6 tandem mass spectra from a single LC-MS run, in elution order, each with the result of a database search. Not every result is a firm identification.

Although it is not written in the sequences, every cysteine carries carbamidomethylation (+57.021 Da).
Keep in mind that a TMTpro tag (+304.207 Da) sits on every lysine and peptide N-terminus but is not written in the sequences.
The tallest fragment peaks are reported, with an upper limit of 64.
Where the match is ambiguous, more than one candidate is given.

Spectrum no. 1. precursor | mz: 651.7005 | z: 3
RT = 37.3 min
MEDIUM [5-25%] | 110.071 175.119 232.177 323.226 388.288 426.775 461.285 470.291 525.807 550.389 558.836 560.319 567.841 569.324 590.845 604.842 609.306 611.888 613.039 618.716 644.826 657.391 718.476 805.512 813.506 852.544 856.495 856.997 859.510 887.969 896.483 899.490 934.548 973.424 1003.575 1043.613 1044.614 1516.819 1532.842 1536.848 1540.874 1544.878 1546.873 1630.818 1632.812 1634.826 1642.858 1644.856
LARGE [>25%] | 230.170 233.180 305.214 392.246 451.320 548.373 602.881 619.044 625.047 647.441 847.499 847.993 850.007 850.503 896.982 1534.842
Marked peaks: y1 +K 451.320, y2 +V 550.389, y3 +P 647.441, y4 +A 718.476, y5 +S 805.512, y6 +E 934.548, b2 +KD 852.544, b2^2 426.775, y7-98 1003.575, b3-98^2 461.285, b4-98^2 525.807, b5-98^2 569.324, b5-18^2 609.306, b6-98^2 604.842, b6-18^2 644.826, prec-98^3 619.044, whole tag 305.214
ID: KDS(+79.97)ESAPVK
Match probability: 99%
Error: -0.2 ppm

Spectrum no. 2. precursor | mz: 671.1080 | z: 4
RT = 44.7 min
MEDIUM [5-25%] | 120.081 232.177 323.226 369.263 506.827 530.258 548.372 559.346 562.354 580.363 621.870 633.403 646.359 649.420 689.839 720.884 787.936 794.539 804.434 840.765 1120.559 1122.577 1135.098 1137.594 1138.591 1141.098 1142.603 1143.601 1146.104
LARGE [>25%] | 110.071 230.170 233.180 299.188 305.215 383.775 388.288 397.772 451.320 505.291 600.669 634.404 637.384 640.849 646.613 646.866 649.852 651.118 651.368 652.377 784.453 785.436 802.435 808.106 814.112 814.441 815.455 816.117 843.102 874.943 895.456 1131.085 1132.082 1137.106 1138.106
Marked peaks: y1 +K 451.320, y2 +E 580.363, y3 +G 637.384, y4 +F 784.453, y9^2 689.839, b2 +GK 794.539, b2^2 397.772, b5^2 +PPE 559.346, b7^2 +AD 652.377, b10^2 +GVD 787.936, y2-18 562.354, y6-98^2 505.291, y9-98^2 640.849, y14-98^2 895.456, prec-98^4 646.613, imm(F) 120.081, whole tag 305.215, prec-98^4 isotope 646.866
ID: GKPPEADGVDRS(+79.97)FGEK
Match probability: 99%
Error: -0.5 ppm

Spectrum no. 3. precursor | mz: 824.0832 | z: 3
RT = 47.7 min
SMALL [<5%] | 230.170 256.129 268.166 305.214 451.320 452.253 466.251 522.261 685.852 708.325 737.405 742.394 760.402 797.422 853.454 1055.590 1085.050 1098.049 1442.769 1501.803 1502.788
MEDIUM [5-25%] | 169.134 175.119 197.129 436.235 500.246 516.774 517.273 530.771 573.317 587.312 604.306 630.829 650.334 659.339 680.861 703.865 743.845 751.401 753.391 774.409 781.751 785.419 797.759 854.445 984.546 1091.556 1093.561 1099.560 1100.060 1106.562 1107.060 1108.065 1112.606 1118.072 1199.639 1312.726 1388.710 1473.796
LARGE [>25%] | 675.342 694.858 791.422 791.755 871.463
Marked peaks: y1 +R 175.119, y5 517.273, y6 +S 604.306, y7 +A 675.342, y8 +V 774.409, y9 +P 871.463, y9^2 436.235, y10 +L 984.546, y11 +A 1055.590, y12 +G 1112.606, y13 +S 1199.639, y14 +I 1312.726, b10^2 708.325, b11^2 +A 743.845, y5-17 500.246, y9-18 853.454, y9-17 854.445, b6-98^2 466.251, b7-98^2 530.771, b8-98^2 587.312, b9-98^2 630.829, b10-98^2 659.339, b11-98 1388.710, b11-98^2 694.858, b12-98 1501.803, b12-98^2 751.401, prec-98^3 791.422, internal PV-28 169.134, internal PV 197.129, internal ASP 256.129, internal PVA 268.166, internal PVASP 452.253, whole tag 305.214, prec-98^3 isotope 791.755
ID: S(+79.97)SRGQEEISGALPVASPASSR
Match probability: 75%
Runners-up: SS(+79.97)RGQEEISGALPVASPASSR (prob. 25%)
The peaks do not settle the modification site.

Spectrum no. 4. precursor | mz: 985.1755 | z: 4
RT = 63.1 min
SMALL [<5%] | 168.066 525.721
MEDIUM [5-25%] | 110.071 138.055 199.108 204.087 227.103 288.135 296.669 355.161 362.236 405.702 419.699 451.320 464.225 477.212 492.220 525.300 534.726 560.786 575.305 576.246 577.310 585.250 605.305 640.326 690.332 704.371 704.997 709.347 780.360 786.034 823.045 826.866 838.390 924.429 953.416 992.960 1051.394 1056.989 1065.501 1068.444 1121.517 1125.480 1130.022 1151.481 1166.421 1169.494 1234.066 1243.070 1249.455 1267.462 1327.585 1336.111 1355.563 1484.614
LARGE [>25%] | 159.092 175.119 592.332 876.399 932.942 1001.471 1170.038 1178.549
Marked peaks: y1 +R 175.119, y4 +FNR 592.332, y4^2 296.669, y8^2 560.786, y12^2 826.866, y13^2 +V 876.399, y14^2 +L 932.942, y15^2 +H 1001.471, y16^2 +Q 1065.501, y17^2 +E 1130.022, y18^2 +P 1178.549, y18^3 786.034, y19^2 +E 1243.070, y20^2 +W 1336.111, b1 +G 362.236, b2 +Y 525.300, b3 +D 640.326, b6 +S(+79.97)ED 1051.394, b7 +D 1166.421, b8 +T 1267.462, y4-17 575.305, y5-17 690.332, y14-17^2 924.429, y15-17^2 992.960, y16-17^2 1056.989, y17-17^2 1121.517, y18-17^2 1170.038, y19-18^2 1234.066, y20-17^2 1327.585, b4-98 709.347, b5-98 838.390, b6-98 953.416, b7-98 1068.444, b8-98 1169.494, b8-18 1249.455, b9-98 1355.563, b10-98 1484.614, internal EP-28 199.108, internal EP 227.103, internal TW 288.135, internal PEQ 355.161, internal PEQH 492.220, internal PEQHL 605.305, internal PEQHLV 704.371, imm(H) 110.071, imm(W) 159.092
ID: GYDS(+79.97)EDDTWEPEQHLVNCEEYIHDFNRR
Match probability: 99%
Error: +2.1 ppm

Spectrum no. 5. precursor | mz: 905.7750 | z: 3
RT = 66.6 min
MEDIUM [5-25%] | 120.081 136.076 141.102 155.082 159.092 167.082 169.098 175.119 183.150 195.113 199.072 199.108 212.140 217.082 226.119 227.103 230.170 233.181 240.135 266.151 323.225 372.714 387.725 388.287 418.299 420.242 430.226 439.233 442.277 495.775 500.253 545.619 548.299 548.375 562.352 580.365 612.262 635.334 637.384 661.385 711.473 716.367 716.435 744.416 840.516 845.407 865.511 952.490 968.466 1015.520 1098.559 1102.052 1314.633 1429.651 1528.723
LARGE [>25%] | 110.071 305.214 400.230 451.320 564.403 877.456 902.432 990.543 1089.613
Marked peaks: y1 +R 175.119, y3 +PQ 400.230, y6 +STQ 716.367, y7 +E 845.407, y8 +G 902.432, y9 +L 1015.520, b2 +EN 548.299, b3 +L 661.385, b5 +TD 877.456, b6 +L 990.543, b7 +V 1089.613, y10-98 1098.559, y12-98 1314.633, y13-98 1429.651, y14-98 1528.723, b4-18 744.416, whole tag 305.214
ID: ENLTDLVVDTDT(+79.97)LGESTQPQR
Match probability: 80%
Runners-up: ENLTDLVVDT(+79.97)DTLGESTQPQR (prob. 15%)
The peaks do not settle the modification site.

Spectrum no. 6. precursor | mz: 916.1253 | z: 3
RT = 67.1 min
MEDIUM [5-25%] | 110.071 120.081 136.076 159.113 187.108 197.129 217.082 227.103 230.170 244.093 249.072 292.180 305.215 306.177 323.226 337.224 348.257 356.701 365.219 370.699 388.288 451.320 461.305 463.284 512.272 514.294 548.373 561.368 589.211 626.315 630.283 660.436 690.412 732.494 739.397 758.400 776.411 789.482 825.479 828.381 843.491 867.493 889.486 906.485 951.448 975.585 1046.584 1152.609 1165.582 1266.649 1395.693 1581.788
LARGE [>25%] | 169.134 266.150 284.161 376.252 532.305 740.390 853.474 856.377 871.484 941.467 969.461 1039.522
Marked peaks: y2 +DD 249.072, y6 1039.522, y7 +I 1152.609, y8 +N 1266.649, y9 +E 1395.693, y11 +SV 1581.788, b1 +A 376.252, b2 +S 463.284, b3 +S(+79.97) 630.283, b5 +PE 856.377, b6 +L 969.461, b8 +PV 1165.582, y5-18 589.211, b3-98 532.305, b5-98 758.400, b6-98 871.484, b6-18 951.448, a1 348.257, a5 828.381, a6 941.467, internal VS-28 159.113, internal PV-28 169.134, internal VS 187.108, internal PV 197.129, internal TD 217.082, internal PE 227.103, internal EN 244.093, internal PVS-18 266.150, internal PVS 284.161, internal PVSVE 512.272, internal KQ 561.368, internal PVSVEN 626.315, internal NIK 660.436, internal KQE 690.412, internal ENIK 789.482, whole tag 305.215
ID: ASS(+79.97)PELPVSVENIKQETDD
Match probability: 98%
Error: -2.4 ppm

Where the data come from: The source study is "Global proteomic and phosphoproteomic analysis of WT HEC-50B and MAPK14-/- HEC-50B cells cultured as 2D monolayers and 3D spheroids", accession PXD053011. Organism(s): Homo sapiens. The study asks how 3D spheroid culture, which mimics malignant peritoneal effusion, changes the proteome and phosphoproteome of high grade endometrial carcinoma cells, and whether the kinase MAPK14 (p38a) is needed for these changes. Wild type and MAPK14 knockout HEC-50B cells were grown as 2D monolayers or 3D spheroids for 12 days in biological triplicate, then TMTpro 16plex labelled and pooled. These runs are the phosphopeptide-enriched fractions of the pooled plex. The sample: strain: HEC-50B; material: cells; time: 12 days culture; extract: phosphopeptides (Fe-NTA enrichment); mixed conditions: wild type and MAPK14 knockout, 2D monolayer and 3D spheroid; fraction: 4. Digestion protease: trypsin. Fragment spectra were generated by HCD and measured on Orbitrap Exploris 480.